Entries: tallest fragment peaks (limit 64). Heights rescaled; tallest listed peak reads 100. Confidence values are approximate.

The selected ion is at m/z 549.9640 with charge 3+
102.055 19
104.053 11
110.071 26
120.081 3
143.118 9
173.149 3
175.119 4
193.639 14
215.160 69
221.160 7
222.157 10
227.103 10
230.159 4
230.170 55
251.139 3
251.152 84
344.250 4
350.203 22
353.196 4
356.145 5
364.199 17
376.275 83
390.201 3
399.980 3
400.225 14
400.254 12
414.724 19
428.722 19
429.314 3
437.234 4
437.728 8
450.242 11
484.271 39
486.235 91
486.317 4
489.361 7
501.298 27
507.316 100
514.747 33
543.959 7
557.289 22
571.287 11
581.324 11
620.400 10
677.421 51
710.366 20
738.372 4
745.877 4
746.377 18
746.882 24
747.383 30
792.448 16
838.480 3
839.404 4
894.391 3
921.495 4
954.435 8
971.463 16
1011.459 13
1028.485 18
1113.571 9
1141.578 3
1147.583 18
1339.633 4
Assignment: [TMT6plex]-RDPEEDGIMK[TMT6plex]
Estimated probability: 99%
Alternative assignments: none found
Error: -0.1 ppm
Matched intensity: 69%
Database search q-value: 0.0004
Measured neutral mass: 1646.870 Da
Identified fragments: 376.28 = y1, 507.32 = y2, 620.40 = y3, 677.42 = y4, 792.45 = y5, 921.50 = y6, 1147.58 = y8, 193.64 = b1++, 501.30 = b2, 251.15 = b2++, 364.20 = b4++, 428.72 = b5++, 971.46 = b6, 486.24 = b6++, 1028.49 = b7, 514.75 = b7++, 1141.58 = b8, 571.29 = b8++, 484.27 = b2-NH3, 581.32 = b3-NH3, 710.37 = b4-NH3, 839.40 = b5-NH3, 954.44 = b6-NH3, 1011.46 = b7-NH3, 1113.57 = a8, 543.96 = precursor-H2O+++, 227.10 = int PE, 356.15 = int PEE, 102.06 = imm. E, 104.05 = imm. M, 230.17 = tag ion

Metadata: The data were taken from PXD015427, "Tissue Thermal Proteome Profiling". Taxonomy: Rattus norvegicus. Digestion: trypsin. Spectra from Q Exactive, fragmentation method HCD.